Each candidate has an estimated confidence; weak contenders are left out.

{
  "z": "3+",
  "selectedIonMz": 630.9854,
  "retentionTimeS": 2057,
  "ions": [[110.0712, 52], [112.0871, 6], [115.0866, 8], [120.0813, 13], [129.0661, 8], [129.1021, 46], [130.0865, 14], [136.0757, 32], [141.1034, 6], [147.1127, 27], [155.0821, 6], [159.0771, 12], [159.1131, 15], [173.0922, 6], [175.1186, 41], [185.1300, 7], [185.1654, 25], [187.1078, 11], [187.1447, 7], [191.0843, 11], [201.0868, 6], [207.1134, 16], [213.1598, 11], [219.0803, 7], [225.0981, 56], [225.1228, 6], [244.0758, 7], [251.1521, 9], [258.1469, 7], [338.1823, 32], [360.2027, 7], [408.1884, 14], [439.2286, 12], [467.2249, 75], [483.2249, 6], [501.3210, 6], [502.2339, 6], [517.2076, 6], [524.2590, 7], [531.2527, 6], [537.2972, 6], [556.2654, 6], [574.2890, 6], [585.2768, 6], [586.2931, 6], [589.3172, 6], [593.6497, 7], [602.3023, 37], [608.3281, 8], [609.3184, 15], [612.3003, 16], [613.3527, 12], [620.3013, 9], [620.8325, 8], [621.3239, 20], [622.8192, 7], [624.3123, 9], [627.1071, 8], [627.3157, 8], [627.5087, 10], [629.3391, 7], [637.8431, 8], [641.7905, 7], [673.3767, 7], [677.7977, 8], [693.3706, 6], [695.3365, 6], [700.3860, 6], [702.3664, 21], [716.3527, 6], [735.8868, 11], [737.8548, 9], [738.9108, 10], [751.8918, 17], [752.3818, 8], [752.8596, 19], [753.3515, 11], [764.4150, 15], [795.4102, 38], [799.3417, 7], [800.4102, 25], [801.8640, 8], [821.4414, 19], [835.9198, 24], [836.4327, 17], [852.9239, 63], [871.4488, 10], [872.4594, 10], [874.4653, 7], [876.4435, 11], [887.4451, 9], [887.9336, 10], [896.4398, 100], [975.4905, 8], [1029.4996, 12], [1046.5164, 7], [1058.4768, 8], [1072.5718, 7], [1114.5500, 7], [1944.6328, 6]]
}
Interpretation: VSDSVEQLRAAGNQNFR (0.90)
Molecular formula: C78H127N27O28
Precursor mass error: -0.0 ppm
Intensity explained: 24%
Backbone bonds with an ion: 7 of 16
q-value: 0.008
Species: Mus musculus
Precursor neutral mass: 1889.934 Da
Order not fixed by the main ion series: Q7-F16
Peak annotations: {"112.0871": "R-NH3 immonium", "120.0813": "F immonium", "159.1131": "a2", "175.1186": "y1", "187.1078": "b2", "637.8431": "y11++", "702.3664": "y12++", "751.8918": "y13++", "795.4102": "y14++", "852.9239": "y15++", "887.9336": "y16-NH3++", "896.4398": "y16++"}

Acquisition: Organisms in this study: Homo sapiens and Mus musculus. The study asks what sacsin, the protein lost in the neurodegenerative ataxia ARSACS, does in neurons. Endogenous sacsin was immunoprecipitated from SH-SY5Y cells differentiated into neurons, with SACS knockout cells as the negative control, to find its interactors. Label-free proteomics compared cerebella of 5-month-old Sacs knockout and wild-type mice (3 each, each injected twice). Sample conditions: strain: C57BL/6; material: cerebellum; genotype: wild type; extract: whole tissue lysate (8 M urea); method: Orbitrap Exploris 480. Proteins were subjected to digestion with trypsin. Which fragmentation method? HCD.